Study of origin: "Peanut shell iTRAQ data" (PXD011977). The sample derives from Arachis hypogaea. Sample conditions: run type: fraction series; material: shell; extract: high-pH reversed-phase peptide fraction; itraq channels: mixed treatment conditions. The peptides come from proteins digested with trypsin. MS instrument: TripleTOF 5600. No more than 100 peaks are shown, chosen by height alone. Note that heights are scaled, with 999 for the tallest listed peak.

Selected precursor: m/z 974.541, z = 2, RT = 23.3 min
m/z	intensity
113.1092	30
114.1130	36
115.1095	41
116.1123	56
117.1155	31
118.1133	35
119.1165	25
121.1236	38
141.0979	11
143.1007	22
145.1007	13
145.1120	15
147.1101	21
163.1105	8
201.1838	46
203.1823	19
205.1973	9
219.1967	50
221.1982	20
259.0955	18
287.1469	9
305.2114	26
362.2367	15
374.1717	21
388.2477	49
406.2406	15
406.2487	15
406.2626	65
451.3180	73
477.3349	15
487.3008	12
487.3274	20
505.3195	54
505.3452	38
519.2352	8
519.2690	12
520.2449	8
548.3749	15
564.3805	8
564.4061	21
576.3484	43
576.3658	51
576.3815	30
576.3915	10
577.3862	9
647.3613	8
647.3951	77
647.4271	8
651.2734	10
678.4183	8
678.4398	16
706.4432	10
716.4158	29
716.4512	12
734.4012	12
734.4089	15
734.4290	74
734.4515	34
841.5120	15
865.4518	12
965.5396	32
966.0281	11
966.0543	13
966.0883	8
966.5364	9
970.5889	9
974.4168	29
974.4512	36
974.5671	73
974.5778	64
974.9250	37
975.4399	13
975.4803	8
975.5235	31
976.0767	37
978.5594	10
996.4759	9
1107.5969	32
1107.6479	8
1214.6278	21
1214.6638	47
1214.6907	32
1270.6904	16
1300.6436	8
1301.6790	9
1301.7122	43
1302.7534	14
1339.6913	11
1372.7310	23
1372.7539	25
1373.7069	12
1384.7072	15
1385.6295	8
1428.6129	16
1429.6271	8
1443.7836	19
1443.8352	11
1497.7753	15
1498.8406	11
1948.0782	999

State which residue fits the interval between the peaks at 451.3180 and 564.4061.
For a gap of 113.0881, the match is leucine or isoleucine (L/I), with residue mass 113.0841.

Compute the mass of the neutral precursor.
1947.067 Da, found by subtracting 1.00728 from the m/z and multiplying the difference by 2.

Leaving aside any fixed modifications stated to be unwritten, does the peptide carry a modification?
Yes. Mods: an iTRAQ 8-plex tag on the N-terminus and an iTRAQ 8-plex tag on K12.

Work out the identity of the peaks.
451.3180 y1 +K[iTRAQ8plex], 564.4061 y2 +L, 678.4398 y3 +N, 841.5120 y4 +Y, 1214.6638 y7 +PFE, 1301.7122 y8 +S, 1372.7310 y9 +A, 1443.7836 y10 +A, 406.2626 b1 +[iTRAQ8plex]-T, 505.3195 b2 +V, 576.3658 b3 +A, 647.3951 b4 +A, 734.4290 b5 +S, 978.5594 b7 +PF, 1107.5969 b8 +E, 1384.7072 b10 +YN, 1497.7753 b11 +L, 487.3274 b2-H2O, 716.4158 b5-H2O, 477.3349 a2, 548.3749 a3, 706.4432 a5, 965.5396 parent-H2O^2+, 966.0281 parent-NH3^2+, 374.1717 internal PFE, 651.2734 internal PFEYN, 305.2114 intact tag, 113.1092 reporter, 114.1130 reporter, 115.1095 reporter, 116.1123 reporter, 117.1155 reporter, 118.1133 reporter, 119.1165 reporter, 966.5364 parent-NH3^2+ M+1

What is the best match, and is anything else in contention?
{"[iTRAQ8plex]-TVAASPFEYNLK[iTRAQ8plex]": "99%"}

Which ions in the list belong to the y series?
y1, y2, y3, y4, y7, y8, y9 and y10.

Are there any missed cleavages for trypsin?
The peptide contains none.

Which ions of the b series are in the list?
b1, b2, b3, b4, b5, b7, b8, b10 and b11.